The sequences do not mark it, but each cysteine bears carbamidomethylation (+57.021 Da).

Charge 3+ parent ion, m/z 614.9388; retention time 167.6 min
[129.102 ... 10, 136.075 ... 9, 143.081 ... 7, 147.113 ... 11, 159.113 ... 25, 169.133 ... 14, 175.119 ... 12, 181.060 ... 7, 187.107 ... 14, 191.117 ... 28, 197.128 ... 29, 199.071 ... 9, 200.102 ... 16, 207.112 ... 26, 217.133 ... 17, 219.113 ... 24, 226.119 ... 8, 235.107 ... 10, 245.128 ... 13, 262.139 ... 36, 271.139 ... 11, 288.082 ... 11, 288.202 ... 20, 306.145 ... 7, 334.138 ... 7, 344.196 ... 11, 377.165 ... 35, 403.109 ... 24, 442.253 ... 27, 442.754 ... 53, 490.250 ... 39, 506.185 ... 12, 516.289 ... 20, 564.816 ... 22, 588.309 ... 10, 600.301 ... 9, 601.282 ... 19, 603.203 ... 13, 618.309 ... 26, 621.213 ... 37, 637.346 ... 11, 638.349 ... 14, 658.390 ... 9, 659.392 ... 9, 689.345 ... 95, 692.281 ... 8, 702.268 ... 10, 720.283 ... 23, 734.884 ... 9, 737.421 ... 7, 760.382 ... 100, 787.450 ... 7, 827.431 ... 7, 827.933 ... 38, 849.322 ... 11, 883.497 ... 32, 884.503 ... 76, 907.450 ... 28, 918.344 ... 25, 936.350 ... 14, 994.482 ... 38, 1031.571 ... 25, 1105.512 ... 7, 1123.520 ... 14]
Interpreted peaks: 129.102 (y1-H2O); 143.081 (internal-AA); 147.113 (y1); 191.117 (a2); 200.102 (internal-AQ); 207.112 (internal-SF-CO); 219.113 (b2); 235.107 (internal-SF); 262.139 (y2); 271.139 (internal-AAQ); 288.082 (internal-DGD); 306.145 (a3); 334.138 (b3); 377.165 (y3); 403.109 (internal-DGDD); 490.250 (y4); 506.185 (b5); 600.301 (y5-H2O); 601.282 (y5-NH3); 603.203 (b6-H2O); 618.309 (y5); 621.213 (b6); 689.345 (y6); 702.268 (b7-H2O); 720.283 (b7); 760.382 (y7); 849.322 (b8); 907.450 (y8); 918.344 (b9-H2O); 936.350 (b9); 994.482 (y9); 1105.512 (y10-H2O); 1123.520 (y10)
Assignment: FADGDDVESFAAQIDDK
Probability correct: 99%
Other candidates: -
Modifications: none; Calculated monoisotopic mass: 1841.7956 Da; Error: -0.5 ppm; Explained intensity: 58%; Precursor neutral mass: 1841.795 Da

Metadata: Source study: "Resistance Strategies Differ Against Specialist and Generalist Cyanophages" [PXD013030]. Sample details: organism: Synechococcus; treatment: cyanophage infection. Peptides were generated by digestion with trypsin. Acquisition: HCD on Q Exactive.